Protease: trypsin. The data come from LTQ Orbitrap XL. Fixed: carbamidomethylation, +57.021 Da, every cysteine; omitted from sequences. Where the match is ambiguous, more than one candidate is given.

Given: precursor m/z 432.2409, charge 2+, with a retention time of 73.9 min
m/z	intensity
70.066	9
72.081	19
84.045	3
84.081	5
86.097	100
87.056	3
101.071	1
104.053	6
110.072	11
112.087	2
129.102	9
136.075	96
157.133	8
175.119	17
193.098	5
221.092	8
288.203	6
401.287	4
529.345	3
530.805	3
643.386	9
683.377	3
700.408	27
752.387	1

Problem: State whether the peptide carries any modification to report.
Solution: Modifications to report: none.

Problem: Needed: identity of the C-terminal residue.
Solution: Arginine [R].

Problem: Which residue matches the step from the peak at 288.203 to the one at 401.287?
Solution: For a gap of 113.084, the match is leucine or isoleucine (L/I), with residue mass 113.084.

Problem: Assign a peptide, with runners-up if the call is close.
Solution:
1. YGNQLLR (very strong, 99%)

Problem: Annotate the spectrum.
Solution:
ion	m/z
y1	175.12
y2	288.20
y3	401.29
y4	529.35
y5	643.39
y6	700.41
b2	221.09
y6-NH3	683.38
a2	193.10
Q-NH3 immonium	84.05
L/I immonium	86.10
N immonium	87.06
Q immonium	101.07
R-NH3 immonium	112.09
Y immonium	136.08

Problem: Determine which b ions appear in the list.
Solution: b2.